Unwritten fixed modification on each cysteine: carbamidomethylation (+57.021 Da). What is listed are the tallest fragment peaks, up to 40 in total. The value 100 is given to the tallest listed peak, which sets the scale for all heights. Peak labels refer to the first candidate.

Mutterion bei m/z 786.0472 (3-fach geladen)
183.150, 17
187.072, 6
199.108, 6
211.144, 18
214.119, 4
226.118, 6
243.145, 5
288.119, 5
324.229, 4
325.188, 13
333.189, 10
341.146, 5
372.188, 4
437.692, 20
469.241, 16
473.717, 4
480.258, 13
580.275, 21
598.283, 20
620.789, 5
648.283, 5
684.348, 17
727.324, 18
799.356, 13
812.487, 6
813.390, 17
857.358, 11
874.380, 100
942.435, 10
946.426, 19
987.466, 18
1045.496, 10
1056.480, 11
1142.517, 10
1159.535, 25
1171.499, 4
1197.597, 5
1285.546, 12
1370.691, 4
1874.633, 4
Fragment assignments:
648.283	y5
874.380	y7
437.692	y7 2+
987.466	y8
1197.597	y10
799.356	b8
946.426	b9
473.717	b9 2+
1045.496	b10
1159.535	b11
580.275	b11 2+
857.358	y7-NH3
1142.517	b11-NH3
183.150	int PL-CO
211.144	int PL
214.119	int VN
226.118	int GPA
243.145	int NK
324.229	int PLI
325.188	int NPL
341.146	int PEN
372.188	int ENK
469.241	int PENK
598.283	int PENKE
727.324	int PENKEE
Shortlist: {"DSENKGPAFVNPLIPENKEEE": "90%"}
Monoisotopic mass: 2355.1230 Da
Matched intensity: 75%
Backbone bonds with an ion: 7 of 20
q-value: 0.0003
Protein: Acyl-coenzyme A thioesterase 9, mitochondrial (Acot9, Q9R0X4)
Protein positions: 207-227
Organism: Mus musculus
Order not fixed by the main ion series: D1-A8, P12-L13, P15-E16, N17-E21

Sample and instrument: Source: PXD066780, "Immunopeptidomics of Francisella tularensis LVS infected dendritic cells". MHC-II (I-Ab) complexes were immunoprecipitated with Y-3P antibody, acid-eluted and cleaned by SCX and C18 solid-phase extraction. Bacterial pellets were lysed in SDC and digested with Lys-C/trypsin. Nano-LC C18 reversed phase with positive-mode HCD DDA on a Q Exactive. The peptides were not produced by a protease digestion step. Instrument: Q Exactive.